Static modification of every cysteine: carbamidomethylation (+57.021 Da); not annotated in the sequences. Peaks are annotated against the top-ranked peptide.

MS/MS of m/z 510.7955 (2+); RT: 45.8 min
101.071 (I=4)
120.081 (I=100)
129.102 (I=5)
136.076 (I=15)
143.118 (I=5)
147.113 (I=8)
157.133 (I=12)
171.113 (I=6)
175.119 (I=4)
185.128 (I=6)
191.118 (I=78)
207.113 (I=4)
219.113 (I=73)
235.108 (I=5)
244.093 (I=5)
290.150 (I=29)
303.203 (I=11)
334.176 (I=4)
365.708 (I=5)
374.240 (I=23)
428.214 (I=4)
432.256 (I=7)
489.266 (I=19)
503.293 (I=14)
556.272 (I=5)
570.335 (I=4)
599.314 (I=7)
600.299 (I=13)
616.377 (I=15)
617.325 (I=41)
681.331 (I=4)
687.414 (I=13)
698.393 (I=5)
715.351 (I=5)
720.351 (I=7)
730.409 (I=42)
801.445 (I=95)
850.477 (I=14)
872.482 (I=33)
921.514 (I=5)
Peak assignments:
- 136.08: imm Y
- 143.12: a2
- 171.11: b2
- 175.12: y1
- 334.18: b3
- 432.26: y4
- 503.29: y5
- 616.38: y6
- 687.41: y7
- 850.48: y8
- 921.51: y9
Candidate: VAYALAGTVR
Confidence in the match: 90%
Competing matches: none
Modified residues: none
Elemental formula: C46H77N13O13
Precursor mass error: +0.1 ppm
Bond coverage: 7 of 9
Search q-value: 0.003
Measured neutral mass: 1019.576 Da
Peptide ends: one end was not made by the enzyme
Order not shown by the fragments: G7-V9

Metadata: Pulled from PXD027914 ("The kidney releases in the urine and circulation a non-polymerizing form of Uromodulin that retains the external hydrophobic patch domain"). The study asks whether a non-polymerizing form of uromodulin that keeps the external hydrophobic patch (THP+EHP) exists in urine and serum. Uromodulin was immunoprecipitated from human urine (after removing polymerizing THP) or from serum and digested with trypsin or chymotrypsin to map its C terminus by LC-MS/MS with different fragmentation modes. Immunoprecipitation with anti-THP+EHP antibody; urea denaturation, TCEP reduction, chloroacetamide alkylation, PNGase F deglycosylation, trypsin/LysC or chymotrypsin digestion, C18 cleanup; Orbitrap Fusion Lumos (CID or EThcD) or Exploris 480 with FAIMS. Conditions of this sample: organism: Homo sapiens; method: Orbitrap Fusion Lumos, trypsin digest, EThcD. The protease here was trypsin. The data were collected using HCD fragmentation.